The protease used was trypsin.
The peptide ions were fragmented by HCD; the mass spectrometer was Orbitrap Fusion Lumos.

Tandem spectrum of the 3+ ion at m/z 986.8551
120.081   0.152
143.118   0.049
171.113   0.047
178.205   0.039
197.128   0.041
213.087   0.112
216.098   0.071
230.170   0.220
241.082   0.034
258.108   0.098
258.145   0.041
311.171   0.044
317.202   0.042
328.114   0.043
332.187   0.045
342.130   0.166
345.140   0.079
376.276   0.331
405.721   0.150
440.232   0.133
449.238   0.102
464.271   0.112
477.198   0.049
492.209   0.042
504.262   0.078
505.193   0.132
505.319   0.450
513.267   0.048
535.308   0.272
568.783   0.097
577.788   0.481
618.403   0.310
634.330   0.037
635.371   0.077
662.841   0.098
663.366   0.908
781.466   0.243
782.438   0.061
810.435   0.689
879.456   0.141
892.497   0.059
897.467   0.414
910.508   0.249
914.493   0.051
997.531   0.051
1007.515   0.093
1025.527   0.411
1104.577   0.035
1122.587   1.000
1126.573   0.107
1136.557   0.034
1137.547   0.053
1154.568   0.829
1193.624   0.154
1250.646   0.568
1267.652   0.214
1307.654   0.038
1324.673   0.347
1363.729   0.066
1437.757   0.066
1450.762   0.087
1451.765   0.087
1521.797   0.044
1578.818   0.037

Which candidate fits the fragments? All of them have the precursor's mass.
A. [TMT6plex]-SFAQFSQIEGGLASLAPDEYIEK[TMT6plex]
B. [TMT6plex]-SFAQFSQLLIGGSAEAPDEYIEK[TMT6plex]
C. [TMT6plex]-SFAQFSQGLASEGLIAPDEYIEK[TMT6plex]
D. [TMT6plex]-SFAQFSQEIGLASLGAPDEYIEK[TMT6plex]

Answer: D

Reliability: 99%
Fragment assignments:
y_7	1122.59
b_4	663.37
b_8	1154.57
b_5	810.44
y_9	1250.65
y_2	505.32
b_6	897.47
b_7	1025.53
b_10	1324.67
y_1	376.28
y_3	618.40
b_3	535.31
y_5	910.51
y_4	781.47
tag ion	230.17
b_9	1267.65
int PDE	342.13
y_8	1193.62
F immonium	120.08
b_6-H2O	879.46
int PDEY	505.19
int PD	213.09
b_2	464.27
a_8	1126.57
int QE	258.11
b_7-H2O	1007.52
y_11 13C	1451.77
y_11	1450.76
int SQE	345.14
y_6-H2O++	504.26
a_4	635.37
int SQ	216.10
b_11	1437.76
y_10	1363.73
a_5	782.44
y_5-H2O	892.50
b_8-NH3	1137.55
a_7	997.53
int IG-CO	143.12
y_6++	513.27
int IG	171.11
y_12	1521.80
int FSQE	492.21
b_1	317.20
int SLG	258.15
b_10-NH3	1307.65
y_7-H2O	1104.58
b_8-H2O	1136.56